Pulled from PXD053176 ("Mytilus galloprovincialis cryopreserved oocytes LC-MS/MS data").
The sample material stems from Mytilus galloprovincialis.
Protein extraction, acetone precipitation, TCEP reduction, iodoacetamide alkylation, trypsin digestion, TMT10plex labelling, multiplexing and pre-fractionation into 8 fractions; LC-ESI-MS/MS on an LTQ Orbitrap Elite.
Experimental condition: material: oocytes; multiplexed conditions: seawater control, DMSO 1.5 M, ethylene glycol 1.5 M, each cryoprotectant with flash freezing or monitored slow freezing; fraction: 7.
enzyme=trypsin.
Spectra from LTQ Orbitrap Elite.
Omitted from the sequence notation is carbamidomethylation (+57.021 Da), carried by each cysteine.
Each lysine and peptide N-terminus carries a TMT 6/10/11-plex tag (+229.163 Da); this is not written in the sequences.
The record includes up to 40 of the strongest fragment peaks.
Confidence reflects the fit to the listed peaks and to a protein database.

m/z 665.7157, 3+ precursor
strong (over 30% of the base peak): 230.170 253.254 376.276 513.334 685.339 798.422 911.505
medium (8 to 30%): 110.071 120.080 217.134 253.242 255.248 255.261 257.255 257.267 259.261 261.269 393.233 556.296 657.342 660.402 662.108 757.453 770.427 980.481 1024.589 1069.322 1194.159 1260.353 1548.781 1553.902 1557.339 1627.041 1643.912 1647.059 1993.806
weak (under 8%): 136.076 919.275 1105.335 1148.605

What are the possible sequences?
YYEIILVDPFHK
Conf.: very strong, 99%

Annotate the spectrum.
- 110.071: immonium H
- 120.080: immonium F
- 136.076: immonium Y
- 230.170: tag ion
- 376.276: y1
- 393.233: b1
- 513.334: y2
- 556.296: b2
- 657.342: a3
- 660.402: y3
- 685.339: b3
- 757.453: y4
- 770.427: a4
- 798.422: b4
- 911.505: b5
- 1024.589: b6

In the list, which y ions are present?
y1, y2, y3 and y4.

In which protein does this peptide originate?
Ribosomal protein L15 (MGAL_10B017926, A0A8B6GIJ9), residues 135 to 146.

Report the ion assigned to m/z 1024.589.
m/z 1024.589 is b6: the first 6 residues (YYEIIL), charge 1+.

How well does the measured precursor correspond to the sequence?
Theoretical m/z 665.7167; mass error -1.5 ppm.